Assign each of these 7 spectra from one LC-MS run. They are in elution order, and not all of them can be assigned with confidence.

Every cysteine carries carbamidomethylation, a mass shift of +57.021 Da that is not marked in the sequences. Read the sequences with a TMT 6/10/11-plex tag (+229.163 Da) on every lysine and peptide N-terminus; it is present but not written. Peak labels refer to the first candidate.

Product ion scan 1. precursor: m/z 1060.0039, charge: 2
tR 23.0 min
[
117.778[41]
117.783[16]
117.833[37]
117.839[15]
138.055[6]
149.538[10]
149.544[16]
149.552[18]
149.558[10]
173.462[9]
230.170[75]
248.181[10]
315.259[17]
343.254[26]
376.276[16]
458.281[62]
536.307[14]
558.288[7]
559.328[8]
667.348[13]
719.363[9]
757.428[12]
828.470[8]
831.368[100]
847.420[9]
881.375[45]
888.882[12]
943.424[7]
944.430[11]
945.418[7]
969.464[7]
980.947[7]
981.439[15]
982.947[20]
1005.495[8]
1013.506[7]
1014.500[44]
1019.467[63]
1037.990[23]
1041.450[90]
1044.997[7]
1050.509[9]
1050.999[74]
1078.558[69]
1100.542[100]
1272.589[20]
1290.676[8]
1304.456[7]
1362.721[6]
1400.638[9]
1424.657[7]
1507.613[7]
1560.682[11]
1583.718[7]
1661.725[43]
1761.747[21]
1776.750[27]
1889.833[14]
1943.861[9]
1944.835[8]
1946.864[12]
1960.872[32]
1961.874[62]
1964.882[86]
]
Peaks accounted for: 376.28 is y1 +K | 536.31 is y2 +C | 667.35 is y3 +M | 1078.56 is y8 | 1272.59 is y10 +GD(+21.98) | 1400.64 is y11 +Q | 1560.68 is y12 +C | 1661.73 is y13 +T | 831.37 is y13++ | 1776.75 is y14 +D | 888.88 is y14++ | 343.25 is b1 +I | 458.28 is b2 +D | 559.33 is b3 +T | 719.36 is b4 +C | 847.42 is b5 +Q | 1041.45 is b7 +GD(+21.98) | 315.26 is a1 | 1051.00 is p-H2O++ | 230.17 is tag ion
Rank 1: IDTCQGDSGGPLMCK + a sodium ion in place of a proton (+21.982 Da) (site open), fairly confident, 90%
Precursor neutral mass: 2117.993 Da

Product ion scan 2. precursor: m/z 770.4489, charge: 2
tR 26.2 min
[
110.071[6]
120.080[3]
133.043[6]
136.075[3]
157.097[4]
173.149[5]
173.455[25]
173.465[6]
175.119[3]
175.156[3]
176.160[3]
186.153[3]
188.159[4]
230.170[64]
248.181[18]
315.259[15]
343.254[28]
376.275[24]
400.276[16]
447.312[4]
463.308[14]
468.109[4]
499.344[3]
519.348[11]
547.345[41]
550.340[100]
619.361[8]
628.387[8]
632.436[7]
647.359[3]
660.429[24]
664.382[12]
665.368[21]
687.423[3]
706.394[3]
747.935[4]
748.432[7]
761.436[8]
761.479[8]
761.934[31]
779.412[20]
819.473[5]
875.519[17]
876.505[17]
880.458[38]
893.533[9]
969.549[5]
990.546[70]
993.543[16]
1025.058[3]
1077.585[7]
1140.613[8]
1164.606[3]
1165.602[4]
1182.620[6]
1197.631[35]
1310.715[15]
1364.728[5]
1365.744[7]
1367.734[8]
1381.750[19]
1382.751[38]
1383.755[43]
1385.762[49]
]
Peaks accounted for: 376.28 is y1 +K | 463.31 is y2 +S | 550.34 is y3 +S | 665.37 is y4 +N(+0.98) | 779.41 is y5 +N | 880.46 is y6 +T | 993.54 is y7 +I | 1140.61 is y8 +F | 1197.63 is y9 +G | 343.25 is b1 +L | 400.28 is b2 +G | 547.35 is b3 +F | 660.43 is b4 +I | 761.48 is b5 +T | 875.52 is b6 +N | 990.55 is b7 +N(+0.98) | 1077.59 is b8 +S | 1164.61 is b9 +S | 647.36 is y4-H2O | 315.26 is a1 | 519.35 is a3 | 632.44 is a4 | 761.44 is p-H2O++ | 761.93 is p-NH3++ | 120.08 is immonium F | 230.17 is tag ion | 1165.60 is b9 M+1
Rank 1: LGFITNN(+0.98)SSK, leaning, 80%; or LGFITN(+0.98)NSSK, doubtful, 5%
Precursor neutral mass: 1538.883 Da

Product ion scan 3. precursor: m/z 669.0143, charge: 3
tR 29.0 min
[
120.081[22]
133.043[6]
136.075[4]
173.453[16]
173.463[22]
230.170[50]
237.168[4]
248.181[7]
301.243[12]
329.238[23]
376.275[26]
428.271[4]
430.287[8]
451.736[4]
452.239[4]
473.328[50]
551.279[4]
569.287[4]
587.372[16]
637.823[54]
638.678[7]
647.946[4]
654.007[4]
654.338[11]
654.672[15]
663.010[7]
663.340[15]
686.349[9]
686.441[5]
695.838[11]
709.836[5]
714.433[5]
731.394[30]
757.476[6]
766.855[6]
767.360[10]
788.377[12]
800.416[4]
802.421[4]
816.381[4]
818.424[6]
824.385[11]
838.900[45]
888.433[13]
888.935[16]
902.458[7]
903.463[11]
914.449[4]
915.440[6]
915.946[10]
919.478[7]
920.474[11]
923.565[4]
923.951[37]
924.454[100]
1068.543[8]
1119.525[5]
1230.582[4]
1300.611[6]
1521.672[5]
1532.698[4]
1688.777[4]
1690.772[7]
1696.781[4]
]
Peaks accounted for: nothing assigned
Rank 1: unidentified
Precursor neutral mass: 2004.021 Da

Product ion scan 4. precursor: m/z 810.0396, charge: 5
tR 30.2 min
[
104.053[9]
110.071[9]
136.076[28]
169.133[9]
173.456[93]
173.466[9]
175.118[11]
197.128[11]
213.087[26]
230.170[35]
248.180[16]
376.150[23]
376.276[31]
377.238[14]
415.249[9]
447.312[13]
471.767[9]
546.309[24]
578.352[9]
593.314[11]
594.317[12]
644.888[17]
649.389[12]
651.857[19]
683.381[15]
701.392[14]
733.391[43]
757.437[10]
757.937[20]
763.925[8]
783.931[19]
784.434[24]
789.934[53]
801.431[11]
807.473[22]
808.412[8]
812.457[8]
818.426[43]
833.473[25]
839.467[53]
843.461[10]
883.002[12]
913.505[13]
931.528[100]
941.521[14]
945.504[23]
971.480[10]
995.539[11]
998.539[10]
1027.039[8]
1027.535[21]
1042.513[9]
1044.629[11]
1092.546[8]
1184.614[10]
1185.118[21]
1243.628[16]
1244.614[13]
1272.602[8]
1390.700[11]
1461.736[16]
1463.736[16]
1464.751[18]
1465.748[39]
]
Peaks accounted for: 175.12 is y1 +R | 593.31 is y5 | 818.43 is y7 +PQ | 644.89 is y9++ +KL | 783.93 is y11++ +YD | 833.47 is y12++ +V | 883.00 is y13++ +V | 1184.61 is y18++ | 546.31 is b5++ | 651.86 is b7++ +PN | 733.39 is b8++ +Y | 789.93 is b9++ +I | 839.47 is b10++ +V | 945.50 is b12++ +PD | 1027.04 is b13++ +Y | 1092.55 is b14++ +M | 913.51 is y8-H2O | 169.13 is int VP-CO | 197.13 is int VP | 213.09 is int PD | 376.15 is int PDY | 104.05 is immonium M | 110.07 is immonium H | 136.08 is immonium Y | 230.17 is tag ion | 594.32 is y5 M+1 | 784.43 is y11++ M+1 | 1027.54 is b13++ M+1 | 1185.12 is y18++ M+1
Rank 1: M(+15.99)DLEKPNYIVPDYMPVVYDKLPQPPSHR via the M+1 peak, confident, 99%
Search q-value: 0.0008 | Precursor neutral mass: 4045.162 Da (M+1 peak)

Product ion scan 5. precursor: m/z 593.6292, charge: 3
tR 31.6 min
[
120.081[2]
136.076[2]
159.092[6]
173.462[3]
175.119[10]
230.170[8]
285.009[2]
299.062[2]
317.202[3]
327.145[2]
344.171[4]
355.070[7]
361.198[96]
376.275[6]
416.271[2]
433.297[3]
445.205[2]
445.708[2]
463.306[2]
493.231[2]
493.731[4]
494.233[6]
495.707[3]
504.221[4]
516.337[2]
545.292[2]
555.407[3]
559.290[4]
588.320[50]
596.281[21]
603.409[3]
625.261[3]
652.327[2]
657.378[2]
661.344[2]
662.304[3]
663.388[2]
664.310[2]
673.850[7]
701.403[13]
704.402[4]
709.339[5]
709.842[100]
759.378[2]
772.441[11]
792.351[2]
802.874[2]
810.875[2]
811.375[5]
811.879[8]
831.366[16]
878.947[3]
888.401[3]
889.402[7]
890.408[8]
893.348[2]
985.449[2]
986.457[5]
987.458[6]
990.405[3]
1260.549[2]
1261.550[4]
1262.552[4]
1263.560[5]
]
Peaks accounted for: 175.12 is y1 +R | 361.20 is y2 +W | 662.30 is y4 +WD | 504.22 is y7++ +PPE(+21.98) | 596.28 is y9++ +LA | 317.20 is b1 +S | 416.27 is b2 +V | 588.32 is b4 +GD | 701.40 is b5 +L | 772.44 is b6 +A | 344.17 is y2-NH3 | 893.35 is y6-NH3 | 990.41 is y7-NH3 | 495.71 is y7-NH3++ | 159.09 is immonium W | 230.17 is tag ion
Rank 1: SVGDLAPPEWDWR with a sodium ion in place of a proton (+21.982 Da) (unlocalised), fairly confident, 90%
Precursor neutral mass: 1777.866 Da

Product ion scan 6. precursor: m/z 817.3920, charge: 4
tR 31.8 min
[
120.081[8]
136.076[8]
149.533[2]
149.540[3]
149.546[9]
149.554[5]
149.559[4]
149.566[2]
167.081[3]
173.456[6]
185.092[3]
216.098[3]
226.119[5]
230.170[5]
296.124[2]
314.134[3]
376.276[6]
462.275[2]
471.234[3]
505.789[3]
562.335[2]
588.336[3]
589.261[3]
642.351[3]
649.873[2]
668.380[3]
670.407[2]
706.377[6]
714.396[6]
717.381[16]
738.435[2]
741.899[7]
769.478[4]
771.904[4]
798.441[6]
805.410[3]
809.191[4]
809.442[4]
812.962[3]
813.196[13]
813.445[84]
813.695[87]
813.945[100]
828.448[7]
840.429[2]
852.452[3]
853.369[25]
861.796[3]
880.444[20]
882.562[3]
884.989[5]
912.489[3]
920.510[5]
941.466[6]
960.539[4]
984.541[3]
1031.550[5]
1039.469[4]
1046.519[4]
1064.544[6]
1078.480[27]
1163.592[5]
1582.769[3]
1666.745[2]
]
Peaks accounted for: 853.37 is y7 | 1078.48 is y9 +PQ | 588.34 is b4 | 717.38 is b5 +E | 880.44 is b6 +Y | 1163.59 is b9 +PSV | 1582.77 is b13 | 1046.52 is b8-H2O | 852.45 is a6 | 120.08 is immonium F | 136.08 is immonium Y | 230.17 is tag ion
Rank 1: LGGMEYPSVNTGFP(+15.99)SEFQPQPYSDESR via the M+2 peak, doubtful, 25%
Precursor neutral mass: 3265.539 Da (M+2 peak)

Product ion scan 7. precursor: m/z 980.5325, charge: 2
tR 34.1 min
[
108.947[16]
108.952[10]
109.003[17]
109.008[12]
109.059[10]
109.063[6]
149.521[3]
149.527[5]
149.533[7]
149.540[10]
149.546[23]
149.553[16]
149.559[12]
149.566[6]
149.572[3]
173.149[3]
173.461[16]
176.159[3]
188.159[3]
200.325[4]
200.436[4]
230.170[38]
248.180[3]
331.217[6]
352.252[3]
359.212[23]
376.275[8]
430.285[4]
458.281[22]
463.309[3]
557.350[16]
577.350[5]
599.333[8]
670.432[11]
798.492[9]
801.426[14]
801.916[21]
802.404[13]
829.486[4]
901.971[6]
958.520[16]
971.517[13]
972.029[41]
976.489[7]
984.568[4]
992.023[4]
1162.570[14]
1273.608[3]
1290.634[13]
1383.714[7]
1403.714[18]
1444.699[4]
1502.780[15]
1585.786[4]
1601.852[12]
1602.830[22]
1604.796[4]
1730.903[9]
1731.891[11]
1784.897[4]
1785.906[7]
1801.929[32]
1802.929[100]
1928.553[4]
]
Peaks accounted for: 376.28 is y1 +K | 463.31 is y2 +S | 577.35 is y3 +N | 976.49 is y6 +FTE(+21.98) | 1162.57 is y7 +W | 1290.63 is y8 +Q | 1403.71 is y9 +L | 1502.78 is y10 +V | 1601.85 is y11 +V | 801.43 is y11++ | 359.21 is b1 +E | 458.28 is b2 +V | 557.35 is b3 +V | 670.43 is b4 +L | 798.49 is b5 +Q | 984.57 is b6 +W | 1383.71 is b9 +FTE(+21.98) | 1273.61 is y8-NH3 | 331.22 is a1 | 430.29 is a2 | 971.52 is p-H2O++ | 230.17 is tag ion
Rank 1: EVVLQWFTENSK, carrying a sodium ion in place of a proton (+21.982 Da) at an undetermined site, fairly confident, 90%
Precursor neutral mass: 1959.050 Da

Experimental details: The sample was sourced from Homo sapiens. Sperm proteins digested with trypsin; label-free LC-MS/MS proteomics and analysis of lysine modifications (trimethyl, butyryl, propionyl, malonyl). The proteins had been digested by trypsin. Instrument used: Orbitrap Fusion. Fragmentation used: HCD.